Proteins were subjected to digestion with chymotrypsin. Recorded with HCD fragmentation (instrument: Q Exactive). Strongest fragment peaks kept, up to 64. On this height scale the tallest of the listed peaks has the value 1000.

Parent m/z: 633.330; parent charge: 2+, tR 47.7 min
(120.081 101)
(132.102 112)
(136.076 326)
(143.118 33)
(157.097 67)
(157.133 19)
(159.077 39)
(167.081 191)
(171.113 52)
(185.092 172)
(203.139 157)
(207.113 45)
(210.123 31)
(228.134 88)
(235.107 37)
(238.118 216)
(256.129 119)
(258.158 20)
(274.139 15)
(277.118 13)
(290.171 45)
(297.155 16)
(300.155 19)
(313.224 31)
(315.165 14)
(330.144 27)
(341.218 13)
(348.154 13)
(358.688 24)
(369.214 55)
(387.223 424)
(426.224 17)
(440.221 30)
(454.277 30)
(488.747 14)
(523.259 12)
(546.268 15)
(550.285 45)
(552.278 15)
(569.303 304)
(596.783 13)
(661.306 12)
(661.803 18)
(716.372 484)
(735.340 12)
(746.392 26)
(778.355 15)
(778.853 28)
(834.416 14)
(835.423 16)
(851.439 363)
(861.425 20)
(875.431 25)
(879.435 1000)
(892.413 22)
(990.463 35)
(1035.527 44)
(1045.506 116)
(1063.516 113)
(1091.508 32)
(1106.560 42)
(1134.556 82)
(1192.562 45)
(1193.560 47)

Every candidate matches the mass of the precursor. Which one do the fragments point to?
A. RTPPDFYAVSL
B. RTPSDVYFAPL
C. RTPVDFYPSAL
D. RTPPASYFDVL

C, peptide RTPVDFYPSAL. Ion matches (b and y): 3 for A, 3 for B, 15 for C and 3 for D.

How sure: high, 99%
Annotated peaks: 120.081 is imm. F, 132.102 is y1+, 136.076 is imm. Y, 157.097 is internal PS-CO, 159.077 is internal SA, 167.081 is internal PS-H2O, 185.092 is internal PS, 203.139 is y2+, 238.118 is internal PSA-H2O, 256.129 is internal PSA, 258.158 is b2+, 290.171 is y3+, 330.144 is internal YPS-H2O, 348.154 is internal YPS, 358.688 is b6++, 369.214 is y4-H2O+, 387.223 is y4+, 440.221 is b7++, 454.277 is b4+, 488.747 is b8++, 523.259 is b9-H2O++, 550.285 is y5+, 552.278 is b5-NH3+, 569.303 is b5+, 716.372 is b6+, 851.439 is a7+, 861.425 is b7-H2O+, 879.435 is b7+, 1035.527 is a9+, 1045.506 is b9-H2O+, 1063.516 is b9+, 1106.560 is a10+, 1134.556 is b10+